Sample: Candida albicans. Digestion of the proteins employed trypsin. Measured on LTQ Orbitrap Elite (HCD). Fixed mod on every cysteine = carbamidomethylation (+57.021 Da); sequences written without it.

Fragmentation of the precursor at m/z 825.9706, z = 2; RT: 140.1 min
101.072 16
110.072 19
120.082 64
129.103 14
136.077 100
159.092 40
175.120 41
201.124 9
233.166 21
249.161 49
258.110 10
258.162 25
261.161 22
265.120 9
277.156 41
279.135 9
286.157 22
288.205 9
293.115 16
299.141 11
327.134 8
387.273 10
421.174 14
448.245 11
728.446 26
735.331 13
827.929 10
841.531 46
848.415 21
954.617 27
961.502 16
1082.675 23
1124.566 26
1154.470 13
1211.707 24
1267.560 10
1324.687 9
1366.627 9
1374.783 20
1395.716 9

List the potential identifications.
IYYEQILNNIVIR
Reliability: almost certain

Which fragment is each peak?
175.120 is y1+, 288.205 is y2+, 387.273 is y3+, 728.446 is y6+, 841.531 is y7+, 954.617 is y8+, 1082.675 is y9+, 1211.707 is y10+, 1374.783 is y11+, 277.156 is b2+, 249.161 is a2+, 258.110 is internal-EQ, 265.120 is internal-YE-CO, 293.115 is internal-YE, 299.141 is internal-YY-CO, 327.134 is internal-YY, 421.174 is internal-YEQ, 101.072 is immonium Q, 136.077 is immonium Y

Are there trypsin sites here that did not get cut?
Missed sites: 0.